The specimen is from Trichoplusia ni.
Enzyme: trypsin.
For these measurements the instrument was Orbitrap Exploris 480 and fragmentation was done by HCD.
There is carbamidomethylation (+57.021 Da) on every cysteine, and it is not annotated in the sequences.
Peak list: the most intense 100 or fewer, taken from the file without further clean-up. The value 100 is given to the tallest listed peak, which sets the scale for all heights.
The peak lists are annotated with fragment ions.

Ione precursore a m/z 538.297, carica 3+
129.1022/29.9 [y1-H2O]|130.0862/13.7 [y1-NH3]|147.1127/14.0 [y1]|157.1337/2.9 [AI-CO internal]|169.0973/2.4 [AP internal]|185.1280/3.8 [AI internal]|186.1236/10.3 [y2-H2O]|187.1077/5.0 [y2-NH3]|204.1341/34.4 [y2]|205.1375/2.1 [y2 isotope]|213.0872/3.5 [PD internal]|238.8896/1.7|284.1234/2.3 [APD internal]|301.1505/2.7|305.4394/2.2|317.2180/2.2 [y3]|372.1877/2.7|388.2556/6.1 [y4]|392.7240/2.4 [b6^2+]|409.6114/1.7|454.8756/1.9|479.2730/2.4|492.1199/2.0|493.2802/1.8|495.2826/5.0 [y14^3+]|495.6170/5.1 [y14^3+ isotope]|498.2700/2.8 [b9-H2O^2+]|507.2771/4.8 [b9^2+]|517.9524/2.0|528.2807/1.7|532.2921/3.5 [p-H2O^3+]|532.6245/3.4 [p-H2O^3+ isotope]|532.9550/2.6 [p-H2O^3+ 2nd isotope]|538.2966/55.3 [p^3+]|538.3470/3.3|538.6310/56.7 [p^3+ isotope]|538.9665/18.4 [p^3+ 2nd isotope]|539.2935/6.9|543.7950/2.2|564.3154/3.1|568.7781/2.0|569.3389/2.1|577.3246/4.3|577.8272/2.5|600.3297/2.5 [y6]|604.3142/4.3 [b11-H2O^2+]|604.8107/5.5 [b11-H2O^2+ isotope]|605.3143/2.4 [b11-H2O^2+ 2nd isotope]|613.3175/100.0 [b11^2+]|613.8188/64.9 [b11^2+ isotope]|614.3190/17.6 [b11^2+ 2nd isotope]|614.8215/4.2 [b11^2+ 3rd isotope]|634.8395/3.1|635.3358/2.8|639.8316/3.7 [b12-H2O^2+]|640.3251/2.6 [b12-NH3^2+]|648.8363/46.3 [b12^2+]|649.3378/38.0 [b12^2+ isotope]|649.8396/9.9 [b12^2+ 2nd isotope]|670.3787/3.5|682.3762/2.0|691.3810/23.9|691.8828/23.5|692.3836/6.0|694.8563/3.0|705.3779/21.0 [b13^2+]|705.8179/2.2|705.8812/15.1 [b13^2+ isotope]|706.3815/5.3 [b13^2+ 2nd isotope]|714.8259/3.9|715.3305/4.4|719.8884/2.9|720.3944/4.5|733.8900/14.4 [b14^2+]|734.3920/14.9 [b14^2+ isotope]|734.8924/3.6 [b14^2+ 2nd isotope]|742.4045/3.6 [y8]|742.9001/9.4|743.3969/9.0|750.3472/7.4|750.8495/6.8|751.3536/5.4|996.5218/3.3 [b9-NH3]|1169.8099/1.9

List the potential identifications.
EQITRRSAAPDAIGK (98%)